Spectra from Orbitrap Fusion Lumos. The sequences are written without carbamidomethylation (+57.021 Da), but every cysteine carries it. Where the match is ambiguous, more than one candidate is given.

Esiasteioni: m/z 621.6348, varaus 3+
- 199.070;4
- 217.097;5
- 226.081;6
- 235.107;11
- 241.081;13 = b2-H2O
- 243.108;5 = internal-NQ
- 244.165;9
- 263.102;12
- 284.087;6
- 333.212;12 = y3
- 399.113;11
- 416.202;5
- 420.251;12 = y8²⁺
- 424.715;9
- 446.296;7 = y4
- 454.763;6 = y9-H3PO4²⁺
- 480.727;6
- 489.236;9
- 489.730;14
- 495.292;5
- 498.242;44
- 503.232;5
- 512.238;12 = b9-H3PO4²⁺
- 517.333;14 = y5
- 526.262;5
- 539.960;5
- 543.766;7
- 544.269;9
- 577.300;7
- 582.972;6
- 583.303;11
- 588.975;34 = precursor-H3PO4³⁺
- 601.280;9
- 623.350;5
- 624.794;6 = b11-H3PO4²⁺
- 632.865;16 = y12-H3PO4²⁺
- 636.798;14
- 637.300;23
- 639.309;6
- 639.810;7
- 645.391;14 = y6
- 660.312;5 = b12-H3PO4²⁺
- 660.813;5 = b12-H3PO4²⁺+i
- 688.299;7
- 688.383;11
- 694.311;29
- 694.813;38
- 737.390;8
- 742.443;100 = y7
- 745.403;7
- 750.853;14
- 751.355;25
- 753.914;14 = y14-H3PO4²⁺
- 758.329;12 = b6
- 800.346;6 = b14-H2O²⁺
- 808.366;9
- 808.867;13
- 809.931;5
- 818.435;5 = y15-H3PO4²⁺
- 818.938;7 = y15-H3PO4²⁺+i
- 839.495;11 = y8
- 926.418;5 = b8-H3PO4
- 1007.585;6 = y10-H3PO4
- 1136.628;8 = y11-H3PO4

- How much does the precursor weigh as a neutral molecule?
  1861.883 Da, from (m/z − 1.00728) × 3.

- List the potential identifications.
  - (ac)-SENQKEVS(ph)PPQAISVK [0.99]

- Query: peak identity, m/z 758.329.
  Ion b6 is the peak at m/z 758.329: the first 6 residues (SENQKE), charge 1+.

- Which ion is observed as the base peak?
  That peak, m/z 742.443, is y7: the last 7 residues (PQAISVK), charge 1+.

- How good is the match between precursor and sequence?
  The theoretical value, m/z 621.6347, yields a relative error of +0.2 ppm.